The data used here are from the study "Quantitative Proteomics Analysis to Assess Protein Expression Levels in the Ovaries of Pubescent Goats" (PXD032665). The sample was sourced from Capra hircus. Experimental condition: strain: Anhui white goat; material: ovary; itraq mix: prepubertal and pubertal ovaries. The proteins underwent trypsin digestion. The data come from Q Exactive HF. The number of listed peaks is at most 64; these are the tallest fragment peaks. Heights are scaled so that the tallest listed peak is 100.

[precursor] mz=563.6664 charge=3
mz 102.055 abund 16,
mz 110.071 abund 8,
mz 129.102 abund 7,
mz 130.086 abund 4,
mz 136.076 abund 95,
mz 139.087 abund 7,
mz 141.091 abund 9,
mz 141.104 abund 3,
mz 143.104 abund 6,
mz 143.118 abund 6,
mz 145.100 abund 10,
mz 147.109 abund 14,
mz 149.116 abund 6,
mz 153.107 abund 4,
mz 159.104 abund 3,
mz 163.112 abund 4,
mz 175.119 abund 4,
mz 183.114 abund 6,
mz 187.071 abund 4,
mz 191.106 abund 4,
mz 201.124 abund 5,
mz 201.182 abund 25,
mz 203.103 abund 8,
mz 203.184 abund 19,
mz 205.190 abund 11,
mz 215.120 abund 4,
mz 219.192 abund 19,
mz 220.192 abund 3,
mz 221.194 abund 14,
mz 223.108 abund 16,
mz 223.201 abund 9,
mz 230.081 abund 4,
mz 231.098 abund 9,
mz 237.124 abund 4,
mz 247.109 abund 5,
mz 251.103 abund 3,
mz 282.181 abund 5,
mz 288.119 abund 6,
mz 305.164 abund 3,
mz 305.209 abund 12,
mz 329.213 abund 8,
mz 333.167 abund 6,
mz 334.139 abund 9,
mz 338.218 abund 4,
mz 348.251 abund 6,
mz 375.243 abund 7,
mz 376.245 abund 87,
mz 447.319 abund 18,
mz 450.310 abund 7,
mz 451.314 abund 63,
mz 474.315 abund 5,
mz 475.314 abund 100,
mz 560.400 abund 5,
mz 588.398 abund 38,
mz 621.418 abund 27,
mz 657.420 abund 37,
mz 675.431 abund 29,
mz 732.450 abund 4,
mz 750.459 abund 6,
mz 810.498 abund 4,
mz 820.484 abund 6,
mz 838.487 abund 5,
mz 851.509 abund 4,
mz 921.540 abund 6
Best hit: (itraq8)-AVISYTEGLK(itraq8) (0.90)
Mods: an iTRAQ 8-plex tag on the N-terminus and an iTRAQ 8-plex tag on K10
Theoretical neutral mass: 1687.9970 Da
Precursor error: -11.6 ppm
Matched intensity: 65%
Bond coverage: 8 of 9
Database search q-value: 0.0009
Protein match: Tetratricopeptide repeat domain 4 (TTC4, A0A8C2NUT7)
Position in protein: 98-107
Organism: Capra hircus
Neutral mass: 1687.977 Da
Peak labels: 451.314 (y(1)), 621.418 (y(3)), 750.459 (y(4)), 851.509 (y(5)), 376.245 (b(1)), 475.314 (b(2)), 588.398 (b(3)), 675.431 (b(4)), 838.487 (b(5)), 732.450 (y(4)-H2O), 657.420 (b(4)-H2O), 820.484 (b(5)-H2O), 348.251 (a(1)), 447.319 (a(2)), 560.400 (a(3)), 810.498 (a(5)), 187.071 (internal-EG), 203.103 (internal-TE-CO), 231.098 (internal-TE), 102.055 (imm E), 136.076 (imm Y), 305.209 (cleaved tag)